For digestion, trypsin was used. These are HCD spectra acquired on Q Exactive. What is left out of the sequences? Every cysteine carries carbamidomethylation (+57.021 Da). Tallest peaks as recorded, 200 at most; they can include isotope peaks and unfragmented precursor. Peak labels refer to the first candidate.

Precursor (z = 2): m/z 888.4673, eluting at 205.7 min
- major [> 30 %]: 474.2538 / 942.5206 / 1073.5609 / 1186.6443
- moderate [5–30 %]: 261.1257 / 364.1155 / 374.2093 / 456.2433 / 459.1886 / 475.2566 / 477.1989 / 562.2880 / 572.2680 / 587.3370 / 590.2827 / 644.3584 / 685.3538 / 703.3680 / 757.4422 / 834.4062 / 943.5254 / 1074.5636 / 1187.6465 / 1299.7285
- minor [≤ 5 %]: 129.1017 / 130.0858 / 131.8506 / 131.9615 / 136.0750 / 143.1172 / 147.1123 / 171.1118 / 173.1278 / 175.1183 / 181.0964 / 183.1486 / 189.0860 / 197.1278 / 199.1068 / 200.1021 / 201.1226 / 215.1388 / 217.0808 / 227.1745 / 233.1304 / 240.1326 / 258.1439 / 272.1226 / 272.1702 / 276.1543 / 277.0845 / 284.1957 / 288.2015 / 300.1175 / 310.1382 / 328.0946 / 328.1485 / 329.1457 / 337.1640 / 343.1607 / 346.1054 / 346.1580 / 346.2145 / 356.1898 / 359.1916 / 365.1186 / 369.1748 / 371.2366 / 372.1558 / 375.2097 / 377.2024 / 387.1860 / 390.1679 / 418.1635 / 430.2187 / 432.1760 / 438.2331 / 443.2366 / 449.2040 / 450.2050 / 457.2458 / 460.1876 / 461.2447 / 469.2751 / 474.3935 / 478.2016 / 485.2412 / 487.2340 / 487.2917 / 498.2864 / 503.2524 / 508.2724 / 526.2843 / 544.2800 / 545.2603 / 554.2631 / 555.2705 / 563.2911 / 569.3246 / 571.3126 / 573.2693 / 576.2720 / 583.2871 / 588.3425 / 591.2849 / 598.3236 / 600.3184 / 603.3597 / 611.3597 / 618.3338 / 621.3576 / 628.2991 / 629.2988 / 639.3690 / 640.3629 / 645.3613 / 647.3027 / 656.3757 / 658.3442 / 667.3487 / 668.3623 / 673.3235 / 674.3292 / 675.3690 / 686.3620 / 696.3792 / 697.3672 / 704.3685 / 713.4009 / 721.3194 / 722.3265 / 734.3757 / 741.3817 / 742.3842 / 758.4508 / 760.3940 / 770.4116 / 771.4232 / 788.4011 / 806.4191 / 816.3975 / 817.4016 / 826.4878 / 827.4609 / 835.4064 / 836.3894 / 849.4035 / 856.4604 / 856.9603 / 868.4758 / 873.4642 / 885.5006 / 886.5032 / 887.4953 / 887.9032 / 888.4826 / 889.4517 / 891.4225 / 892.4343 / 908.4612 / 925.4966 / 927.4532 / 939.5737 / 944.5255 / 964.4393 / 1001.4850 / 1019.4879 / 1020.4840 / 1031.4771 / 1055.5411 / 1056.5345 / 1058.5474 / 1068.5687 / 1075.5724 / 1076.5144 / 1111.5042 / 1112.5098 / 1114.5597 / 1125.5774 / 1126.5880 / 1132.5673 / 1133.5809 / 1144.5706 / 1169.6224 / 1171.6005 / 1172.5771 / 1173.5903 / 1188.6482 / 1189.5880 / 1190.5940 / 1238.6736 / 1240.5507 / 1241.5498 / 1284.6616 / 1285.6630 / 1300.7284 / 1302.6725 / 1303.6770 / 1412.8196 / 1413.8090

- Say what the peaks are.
  y1 +K 147.1123, y2 +E 276.1543, y3 +T 377.2024, y4 +P 474.2538, y5 +I 587.3370, y6 +G 644.3584, y7 +L 757.4422, y8 +Q 885.5006, y9 +G 942.5206, y10 +M 1073.5609, y11 +L 1186.6443, y12 +L 1299.7285, y13 +L 1412.8196, b2 +SE 217.0808, b3 +M[Oxidation] 364.1155, b4 +L 477.1989, b5 +L 590.2827, b6 +L 703.3680, b7 +M 834.4062, b8 +G 891.4225, b9 +Q 1019.4879, b10 +L 1132.5673, b11 +G 1189.5880, b12 +I 1302.6725, y1-H2O 129.1017, y1-NH3 130.0858, y2-H2O 258.1439, y3-H2O 359.1916, y4-H2O 456.2433, y5-H2O 569.3246, y8-NH3 868.4758, y9-NH3 925.4966, y10-H2O 1055.5411, y10-NH3 1056.5345, y11-NH3 1169.6224, b3-CH4SO 300.1175, b3-H2O 346.1054, b4-H2O 459.1886, b5-CH4SO 526.2843, b5-H2O 572.2680, b6-CH4SO 639.3690, b6-H2O 685.3538, b7-CH4SO 770.4116, b7-H2O 816.3975, b10-CH4SO 1068.5687, b10-H2O 1114.5597, b12-CH4SO 1238.6736, b12-H2O 1284.6616, a2 189.0860, a4 449.2040, a5 562.2880, a6 675.3690, precursor-CH4SO 2+ 856.4604, int(LG-CO) 143.1172, int(LG) 171.1118, int(PT-H2O) 181.0964, int(PT) 199.1068, int(LL) 227.1745, int(M[Oxidation]L-CO) 233.1304, int(M[Oxidation]L) 261.1257, int(EM[Oxidation]) 277.0845, int(LGI) 284.1957, int(PTE-H2O) 310.1382, int(PTE) 328.1485, int(GQLG) 356.1898, int(EM[Oxidation]L-H2O) 372.1558, int(M[Oxidation]LL) 374.2093, int(EM[Oxidation]L) 390.1679, int(M[Oxidation]LLL) 487.2917, int(EM[Oxidation]LL) 503.2524, b3 iso1 365.1186, int(M[Oxidation]LL) iso1 375.2097, a4 iso1 450.2050, y4-H2O iso1 457.2458, b4-H2O iso1 460.1876, y4 iso1 475.2566, b4 iso1 478.2016, a5 iso1 563.2911, b5-H2O iso1 573.2693, y5 iso1 588.3425, b5 iso1 591.2849, y6 iso1 645.3613, b6-H2O iso1 686.3620, b6 iso1 704.3685, y7 iso1 758.4508, b7-H2O iso1 817.4016, b7 iso1 835.4064, precursor-CH4SO 2+ iso1 856.9603, y8 iso1 886.5032, y9 iso1 943.5254, y9 iso2 944.5255, b9 iso1 1020.4840, y10 iso1 1074.5636, y10 iso2 1075.5724, y11 iso1 1187.6465, y11 iso2 1188.6482, b11 iso1 1190.5940, b12-H2O iso1 1285.6630, y12 iso1 1300.7284, b12 iso1 1303.6770

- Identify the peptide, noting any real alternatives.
  - SEM[Oxidation]LLLMGQLGIPTEK (confident, 99%)

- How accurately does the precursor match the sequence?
  By calculation the m/z is 888.4677, which means an error of -0.5 ppm.

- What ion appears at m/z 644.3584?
  The identity of the m/z 644.3584 peak is y6: the last 6 residues (GIPTEK), charge 1+.